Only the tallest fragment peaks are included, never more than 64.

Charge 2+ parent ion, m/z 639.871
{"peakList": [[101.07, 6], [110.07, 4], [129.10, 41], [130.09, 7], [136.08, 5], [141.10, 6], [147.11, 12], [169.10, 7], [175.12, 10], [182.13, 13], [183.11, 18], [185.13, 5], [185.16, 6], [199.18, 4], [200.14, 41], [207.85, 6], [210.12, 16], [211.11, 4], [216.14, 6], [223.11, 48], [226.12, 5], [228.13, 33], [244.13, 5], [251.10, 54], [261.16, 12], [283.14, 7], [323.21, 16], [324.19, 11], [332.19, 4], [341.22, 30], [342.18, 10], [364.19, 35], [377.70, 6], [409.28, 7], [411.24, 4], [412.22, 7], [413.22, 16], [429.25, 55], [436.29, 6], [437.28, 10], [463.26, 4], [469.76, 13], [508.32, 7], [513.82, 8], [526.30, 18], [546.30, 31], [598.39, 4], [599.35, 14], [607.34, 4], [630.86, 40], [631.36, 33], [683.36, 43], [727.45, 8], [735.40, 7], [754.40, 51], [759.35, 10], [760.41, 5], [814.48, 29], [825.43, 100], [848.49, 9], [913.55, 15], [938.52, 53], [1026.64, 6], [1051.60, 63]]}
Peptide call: QVLIAAHGNSLR (prob. 0.99)
PTMs: none
Formula: C55H95N19O16
Calculated mass: 1277.7204 Da
Explained intensity: 58%
Cleavages seen: 7 of 11
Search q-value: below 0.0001
Annotated peaks: y(1) 175.12 | y(5) 546.30 | y(6) 683.36 | y(6)++ 342.18 | y(7) 754.40 | y(7)++ 377.70 | y(8) 825.43 | y(8)++ 413.22 | y(9) 938.52 | y(9)++ 469.76 | y(10) 1051.60 | y(10)++ 526.30 | b(2) 228.13 | b(3) 341.22 | b(2)-H2O 210.12 | b(2)-NH3 211.11 | b(3)-H2O 323.21 | b(3)-NH3 324.19 | b(4)-H2O 436.29 | b(4)-NH3 437.28 | b(5)-NH3 508.32 | a(1) 101.07 | a(2) 200.14 | prec-H2O++ 630.86 | prec-NH3++ 631.36 | internal-IA 185.13 | immonium H 110.07
Probably co-isolated: SYLVSKGIPANK/2 at m/z 638.87, with y(1) 147.11 | b(2) 251.10 | y(2) 261.16 | y(3) 332.19 | b(3) 364.19 | y(4) 429.25 | b(4) 463.26 | y(6) 599.35 | y(7) 727.45 | b(7) 735.40 | y(8) 814.48 | b(8) 848.49 | y(9) 913.55 | y(10) 1026.64

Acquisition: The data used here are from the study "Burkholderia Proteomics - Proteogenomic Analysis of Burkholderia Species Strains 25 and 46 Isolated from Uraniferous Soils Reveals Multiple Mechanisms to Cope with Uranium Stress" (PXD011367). The sample was taken from Burkholderia sp. H5.7(2011). Experimental condition: strain: SRS-46; genome: SAMN08567954; material: cells; treatment: untreated (no uranium); dose: 0 µM uranium; time: 1 day; medium: 4 M medium with 0.04% yeast extract. Enzymatic digestion was performed using trypsin. Mass spectrometer used: Q Exactive.